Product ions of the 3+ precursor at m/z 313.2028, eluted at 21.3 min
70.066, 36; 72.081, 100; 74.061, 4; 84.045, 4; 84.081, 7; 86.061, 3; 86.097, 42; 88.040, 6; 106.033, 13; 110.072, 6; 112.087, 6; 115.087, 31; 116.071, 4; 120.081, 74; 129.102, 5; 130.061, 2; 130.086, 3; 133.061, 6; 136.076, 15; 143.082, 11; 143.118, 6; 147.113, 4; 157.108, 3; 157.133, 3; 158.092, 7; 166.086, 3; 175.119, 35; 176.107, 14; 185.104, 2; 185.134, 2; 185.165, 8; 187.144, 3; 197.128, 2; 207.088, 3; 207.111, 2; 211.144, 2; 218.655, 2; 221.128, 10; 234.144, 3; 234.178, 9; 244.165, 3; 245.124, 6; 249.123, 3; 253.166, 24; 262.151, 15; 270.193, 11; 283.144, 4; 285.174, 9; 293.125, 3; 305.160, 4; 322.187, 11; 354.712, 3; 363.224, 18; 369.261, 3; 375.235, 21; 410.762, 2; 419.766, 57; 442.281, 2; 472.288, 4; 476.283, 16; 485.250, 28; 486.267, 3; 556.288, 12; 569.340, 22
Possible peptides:
1. VLRPPISR (99%)
Monoisotopic mass: 936.5869 Da
Error: -0.3 ppm
Explained intensity: 52%
Backbone bonds with an ion: 7 of 7
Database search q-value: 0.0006
Neutral mass: 936.587 Da
What each peak is: 70.07 = imm P | 72.08 = imm V | 86.10 = imm L/I | 112.09 = imm R-NH3 | 157.11 = y1-H2O+ | 158.09 = y1-NH3+ | 175.12 = y1+ | 185.13 = b3++ | 185.17 = a2+ | 211.14 = int(PI) | 245.12 = y2-NH3+ | 262.15 = y2+ | 270.19 = int(LR) | 285.17 = y5++ | 354.71 = y6-NH3++ | 363.22 = y6++ | 369.26 = b3+ | 375.24 = y3+ | 410.76 = y7-H2O++ | 419.77 = y7++ | 472.29 = y4+ | 569.34 = y5+

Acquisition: Proteins were cut into peptides with trypsin. Precursors were fragmented using HCD; instrument: Q Exactive.